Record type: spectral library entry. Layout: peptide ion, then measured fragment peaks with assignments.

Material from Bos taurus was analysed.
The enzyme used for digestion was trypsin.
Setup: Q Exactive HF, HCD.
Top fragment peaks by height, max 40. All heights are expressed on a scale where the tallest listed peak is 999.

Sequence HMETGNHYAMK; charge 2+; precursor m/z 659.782
110.07|999 <imm. H>
129.10|247 <y1-H2O+>
147.11|326 <y1+>
159.08|169
171.07|362
175.12|575
187.07|161
193.11|274
241.11|144 <a2+>
244.17|184
269.11|291 <b2+>
272.17|479
349.19|140 <y3+>
404.16|201 <b7++>
485.73|438
556.28|153
564.27|159
567.26|336
582.30|150
582.80|163
592.28|165
628.35|414
642.30|303
643.29|269
650.81|213
651.29|267
655.34|167
670.25|249 <b6+>
807.31|153 <b7+>
840.41|264
873.39|552
970.44|222
1010.46|161
1029.48|149
1033.48|142
1047.29|331
1048.30|154
1050.47|155 <y9+>
1140.51|188
1181.51|205 <y10+>
Confidence: very high

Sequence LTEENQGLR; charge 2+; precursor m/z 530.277
110.07|501
129.10|220
147.11|165
157.10|131
157.13|252
158.09|170 <y1-NH3+>
175.12|999 <y1+>
185.09|125
185.13|170
186.09|139
187.14|385 <a2+>
195.09|180
197.13|217 <b2-H2O+>
201.12|124
213.09|151
215.14|160 <b2+>
227.48|148
229.13|153
232.14|167
244.17|145
257.12|134
295.15|119
300.12|144
476.71|281
513.25|290
544.31|160
587.33|272 <y5+>
645.31|443
672.36|135
689.36|182
716.37|431 <y6+>
759.35|150
760.36|212
845.41|774 <y7+>
866.40|209
874.43|418
875.42|197
923.42|283
945.46|170
946.46|623 <y8+>
Confidence: very high